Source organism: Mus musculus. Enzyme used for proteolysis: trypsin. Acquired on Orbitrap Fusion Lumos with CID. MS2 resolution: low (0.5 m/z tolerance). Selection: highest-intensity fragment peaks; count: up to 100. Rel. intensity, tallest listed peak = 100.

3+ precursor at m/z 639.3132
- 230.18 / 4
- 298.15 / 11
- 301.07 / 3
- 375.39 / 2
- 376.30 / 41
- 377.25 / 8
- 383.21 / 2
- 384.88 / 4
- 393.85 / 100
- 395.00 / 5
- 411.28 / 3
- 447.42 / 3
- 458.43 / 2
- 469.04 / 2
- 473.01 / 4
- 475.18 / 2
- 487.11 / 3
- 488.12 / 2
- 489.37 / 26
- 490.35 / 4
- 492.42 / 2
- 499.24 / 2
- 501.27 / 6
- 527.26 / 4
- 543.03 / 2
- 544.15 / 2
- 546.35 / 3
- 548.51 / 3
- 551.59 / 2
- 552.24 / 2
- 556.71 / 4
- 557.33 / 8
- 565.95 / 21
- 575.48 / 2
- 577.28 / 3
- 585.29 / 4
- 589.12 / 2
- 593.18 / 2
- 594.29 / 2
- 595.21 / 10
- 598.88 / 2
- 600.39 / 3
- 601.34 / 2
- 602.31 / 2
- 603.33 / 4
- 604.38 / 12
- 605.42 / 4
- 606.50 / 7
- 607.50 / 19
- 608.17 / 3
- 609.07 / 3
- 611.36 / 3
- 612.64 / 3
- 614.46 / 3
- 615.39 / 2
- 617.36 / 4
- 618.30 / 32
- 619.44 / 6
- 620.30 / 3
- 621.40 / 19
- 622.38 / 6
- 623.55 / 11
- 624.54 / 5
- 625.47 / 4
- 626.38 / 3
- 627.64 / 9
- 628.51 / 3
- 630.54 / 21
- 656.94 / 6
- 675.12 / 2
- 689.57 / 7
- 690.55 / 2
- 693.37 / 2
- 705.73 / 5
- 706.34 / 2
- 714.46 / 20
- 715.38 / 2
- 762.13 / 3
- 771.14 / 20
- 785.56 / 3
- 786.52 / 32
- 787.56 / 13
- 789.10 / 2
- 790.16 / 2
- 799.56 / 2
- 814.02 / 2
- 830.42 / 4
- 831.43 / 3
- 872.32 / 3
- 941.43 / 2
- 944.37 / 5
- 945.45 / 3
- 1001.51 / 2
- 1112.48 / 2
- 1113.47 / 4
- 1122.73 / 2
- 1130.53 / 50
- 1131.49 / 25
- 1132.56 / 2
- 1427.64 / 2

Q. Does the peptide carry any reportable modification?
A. Yep: acetylation on the N-terminus, oxidation on M1 and a TMT 6/10/11-plex tag on K14.

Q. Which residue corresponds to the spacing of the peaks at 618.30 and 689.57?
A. The gap is 71.27, which matches alanine (A), residue mass 71.04.

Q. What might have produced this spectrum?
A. (+42.01)-M(+15.99)EREPENGEPAEIK(+229.16)
Match confidence: near certain

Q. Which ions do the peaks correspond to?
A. y5^2 393.85 | b9 1130.53 | y1 376.30 | y3 618.30 | y5 786.52 | y2 489.37 | b9 13C 1131.49 | b9^2 565.95 | b13^2 771.14 | b12^2 714.46 | y5 13C 787.56 | b4 604.38 | y1 13C 377.25 | y4 689.57 | y3 13C 619.44 | b8^2 501.27 | y10^2 656.94 | b7 944.37 | b4 13C 605.42 | y2 13C 490.35 | b6 830.42 | b10^2 614.46 | b2-H2O 301.07 | b7 13C 945.45 | b8 1001.51 | b3 475.18 | b12 1427.64 | b9-H2O 1112.48 | y4 13C 690.55

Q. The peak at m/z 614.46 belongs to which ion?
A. That peak, m/z 614.46, is b10^2: the first 10 residues (MEREPENGEP), charge 2+.

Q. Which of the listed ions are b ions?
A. b3, b4, b6, b7, b8, b9, b10, b12 and b13.

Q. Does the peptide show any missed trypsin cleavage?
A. Cleavage was missed after R3, for a total of 1.

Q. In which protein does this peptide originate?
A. Spartin (Spart, Q8R1X6), residues 1 to 14.